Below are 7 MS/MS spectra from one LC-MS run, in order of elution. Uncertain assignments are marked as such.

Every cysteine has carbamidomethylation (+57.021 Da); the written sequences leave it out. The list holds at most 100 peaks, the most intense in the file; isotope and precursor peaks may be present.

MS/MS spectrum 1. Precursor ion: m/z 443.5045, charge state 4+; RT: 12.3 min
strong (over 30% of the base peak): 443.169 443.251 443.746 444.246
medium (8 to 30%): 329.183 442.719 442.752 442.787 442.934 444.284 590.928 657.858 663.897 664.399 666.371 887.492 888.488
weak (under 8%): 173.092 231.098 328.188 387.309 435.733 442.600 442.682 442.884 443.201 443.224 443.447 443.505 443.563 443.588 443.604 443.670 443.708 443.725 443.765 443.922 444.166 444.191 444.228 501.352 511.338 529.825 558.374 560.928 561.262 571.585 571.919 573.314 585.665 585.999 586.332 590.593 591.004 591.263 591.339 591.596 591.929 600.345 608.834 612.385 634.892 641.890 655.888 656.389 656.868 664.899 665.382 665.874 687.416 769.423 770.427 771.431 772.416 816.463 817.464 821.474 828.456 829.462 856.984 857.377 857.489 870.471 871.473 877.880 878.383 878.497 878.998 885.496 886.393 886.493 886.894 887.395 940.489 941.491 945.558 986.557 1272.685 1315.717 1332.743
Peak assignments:
443.505,precursor++++
591.004,precursor+++
591.339,precursor+++ isotope
657.858,y11++
816.463,c7+
817.464,c7+ isotope
Top hit: NLKTREGNVRVSREL, 90%
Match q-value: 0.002

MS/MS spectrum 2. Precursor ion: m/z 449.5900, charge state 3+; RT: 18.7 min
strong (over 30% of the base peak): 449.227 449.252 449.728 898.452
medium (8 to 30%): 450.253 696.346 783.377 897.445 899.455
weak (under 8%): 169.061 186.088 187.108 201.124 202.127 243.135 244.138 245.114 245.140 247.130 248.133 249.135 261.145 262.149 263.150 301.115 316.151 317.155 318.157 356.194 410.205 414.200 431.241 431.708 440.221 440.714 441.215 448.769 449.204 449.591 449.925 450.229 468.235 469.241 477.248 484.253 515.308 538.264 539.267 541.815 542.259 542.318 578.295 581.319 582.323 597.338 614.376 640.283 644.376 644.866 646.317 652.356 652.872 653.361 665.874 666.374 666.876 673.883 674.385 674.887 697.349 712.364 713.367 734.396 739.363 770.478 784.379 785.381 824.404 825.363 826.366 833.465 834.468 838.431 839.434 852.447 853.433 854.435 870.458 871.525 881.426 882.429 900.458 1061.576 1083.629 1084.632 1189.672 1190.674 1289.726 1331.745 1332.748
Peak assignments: none
Top hit: unassigned

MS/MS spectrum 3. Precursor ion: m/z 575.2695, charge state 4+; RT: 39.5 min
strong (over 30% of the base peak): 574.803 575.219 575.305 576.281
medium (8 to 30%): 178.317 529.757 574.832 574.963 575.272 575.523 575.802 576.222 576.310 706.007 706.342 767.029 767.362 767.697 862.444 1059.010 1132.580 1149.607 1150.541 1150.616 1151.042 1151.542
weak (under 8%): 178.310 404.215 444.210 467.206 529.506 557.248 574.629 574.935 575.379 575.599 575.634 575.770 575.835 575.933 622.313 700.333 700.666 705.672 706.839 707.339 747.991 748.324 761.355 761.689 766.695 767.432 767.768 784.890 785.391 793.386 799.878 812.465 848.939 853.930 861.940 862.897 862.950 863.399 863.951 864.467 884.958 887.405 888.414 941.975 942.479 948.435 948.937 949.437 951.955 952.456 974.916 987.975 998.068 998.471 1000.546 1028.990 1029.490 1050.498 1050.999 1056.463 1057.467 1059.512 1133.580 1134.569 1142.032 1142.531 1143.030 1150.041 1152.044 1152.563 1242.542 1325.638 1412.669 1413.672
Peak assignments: none
Top hit: not identified

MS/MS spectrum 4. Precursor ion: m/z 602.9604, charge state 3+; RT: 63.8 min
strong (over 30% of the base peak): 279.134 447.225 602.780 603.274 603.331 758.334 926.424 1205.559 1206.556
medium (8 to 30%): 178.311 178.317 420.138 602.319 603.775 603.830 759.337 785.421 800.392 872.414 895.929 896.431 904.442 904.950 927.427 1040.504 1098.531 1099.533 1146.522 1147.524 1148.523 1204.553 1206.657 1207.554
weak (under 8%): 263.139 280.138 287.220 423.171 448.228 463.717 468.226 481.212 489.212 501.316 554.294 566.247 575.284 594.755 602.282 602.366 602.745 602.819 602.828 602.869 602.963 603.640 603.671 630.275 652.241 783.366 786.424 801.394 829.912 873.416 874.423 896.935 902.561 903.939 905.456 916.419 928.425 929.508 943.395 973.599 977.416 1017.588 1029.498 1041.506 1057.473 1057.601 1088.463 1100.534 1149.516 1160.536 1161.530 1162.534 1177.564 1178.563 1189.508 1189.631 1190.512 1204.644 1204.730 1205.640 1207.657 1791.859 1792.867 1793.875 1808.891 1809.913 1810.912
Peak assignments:
287.220,c2+
501.316,c4+
602.963,precursor+++
829.912,c13++
903.939,precursor++
1029.498,z8+
1160.536,z9+
1161.530,z9+ isotope
1162.534,z9+ 2nd isotope
Top hit: RLDVM(+15.99)METENRLHF, 90%
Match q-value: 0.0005

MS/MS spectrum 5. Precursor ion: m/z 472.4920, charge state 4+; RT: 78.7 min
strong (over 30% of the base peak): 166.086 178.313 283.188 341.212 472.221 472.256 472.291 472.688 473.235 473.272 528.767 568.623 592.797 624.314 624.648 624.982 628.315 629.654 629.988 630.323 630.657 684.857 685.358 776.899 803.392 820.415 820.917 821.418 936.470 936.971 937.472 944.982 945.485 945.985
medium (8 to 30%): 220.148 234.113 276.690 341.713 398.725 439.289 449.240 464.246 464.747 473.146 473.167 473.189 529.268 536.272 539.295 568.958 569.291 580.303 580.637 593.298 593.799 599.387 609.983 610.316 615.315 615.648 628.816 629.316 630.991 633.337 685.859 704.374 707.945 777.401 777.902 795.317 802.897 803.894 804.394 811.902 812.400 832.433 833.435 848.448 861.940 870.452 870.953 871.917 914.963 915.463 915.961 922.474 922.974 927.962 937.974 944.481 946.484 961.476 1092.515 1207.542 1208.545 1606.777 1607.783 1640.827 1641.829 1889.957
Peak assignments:
166.086,y1+
220.148,c3++
276.690,c4++
283.188,c2+
341.212,c5++
341.713,c5++ isotope
398.725,c6++
439.289,c3+
449.240,y4+
464.246,c7++
464.747,c7++ isotope
528.767,c8++
529.268,c8++ isotope
536.272,y5+
580.303,c15+++
580.637,c15+++ isotope
592.797,c9++
593.298,c9++ isotope
593.799,c9++ 2nd isotope
629.654,precursor+++
629.988,precursor+++ isotope
630.323,precursor+++ 2nd isotope
630.657,precursor+++ 3rd isotope
633.337,z6+
684.857,c11++
685.358,c11++ isotope
685.859,c11++ 2nd isotope
704.374,z7+
776.899,c13++
777.401,c13++ isotope
777.902,c13++ 2nd isotope
802.897,b14-H2O++
803.392,z14++
803.894,z14++ isotope
804.394,z14++ 2nd isotope
811.902,b14++
812.400,b14++ isotope
820.415,c14++
820.917,c14++ isotope
821.418,c14++ 2nd isotope
832.433,z8+
833.435,z8+H+
848.448,y8+
871.917,z15++
961.476,z9+
1092.515,z10+
1207.542,z11+
1208.545,z11+H+
1606.777,z14+H+
1607.783,z14+H+ isotope
Top hit: KHRLEDMEQALSPSVF, 99%
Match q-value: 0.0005

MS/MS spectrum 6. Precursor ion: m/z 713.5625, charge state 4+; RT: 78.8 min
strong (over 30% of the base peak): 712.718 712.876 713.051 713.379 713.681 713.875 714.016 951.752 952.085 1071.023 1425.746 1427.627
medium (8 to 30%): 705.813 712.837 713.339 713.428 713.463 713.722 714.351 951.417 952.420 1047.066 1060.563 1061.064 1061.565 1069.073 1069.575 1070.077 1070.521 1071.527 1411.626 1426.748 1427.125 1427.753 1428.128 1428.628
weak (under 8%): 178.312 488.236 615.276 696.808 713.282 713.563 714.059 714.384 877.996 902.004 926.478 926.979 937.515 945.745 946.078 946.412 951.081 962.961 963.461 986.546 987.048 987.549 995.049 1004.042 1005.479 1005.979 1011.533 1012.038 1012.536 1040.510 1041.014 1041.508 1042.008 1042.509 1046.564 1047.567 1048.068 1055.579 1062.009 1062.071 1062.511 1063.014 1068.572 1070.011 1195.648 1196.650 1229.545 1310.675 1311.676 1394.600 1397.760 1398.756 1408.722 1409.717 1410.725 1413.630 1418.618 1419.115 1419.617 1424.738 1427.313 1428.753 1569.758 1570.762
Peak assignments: none
Top hit: unknown

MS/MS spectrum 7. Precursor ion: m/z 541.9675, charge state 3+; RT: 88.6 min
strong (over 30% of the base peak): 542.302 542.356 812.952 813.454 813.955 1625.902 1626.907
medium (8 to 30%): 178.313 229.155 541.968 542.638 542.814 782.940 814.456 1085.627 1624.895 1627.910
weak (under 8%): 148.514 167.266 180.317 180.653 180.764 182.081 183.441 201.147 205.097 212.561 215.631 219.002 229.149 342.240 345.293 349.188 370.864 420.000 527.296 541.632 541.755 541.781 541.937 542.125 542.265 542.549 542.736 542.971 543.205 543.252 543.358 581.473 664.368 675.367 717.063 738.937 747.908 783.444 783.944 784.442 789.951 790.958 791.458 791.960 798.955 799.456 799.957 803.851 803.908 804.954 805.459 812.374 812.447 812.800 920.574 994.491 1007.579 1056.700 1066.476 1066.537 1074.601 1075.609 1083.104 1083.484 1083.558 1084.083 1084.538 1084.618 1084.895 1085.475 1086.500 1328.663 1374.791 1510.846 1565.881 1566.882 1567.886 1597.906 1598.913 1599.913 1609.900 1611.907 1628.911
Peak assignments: none
Top hit: none found

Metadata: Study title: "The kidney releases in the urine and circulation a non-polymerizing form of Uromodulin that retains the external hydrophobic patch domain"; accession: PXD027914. The analysed material came from Homo sapiens. Conditions of this sample: method: Orbitrap Fusion Lumos, chymotrypsin digest, EThcD. enzyme=chymotrypsin. Ions fragmented via EThcD.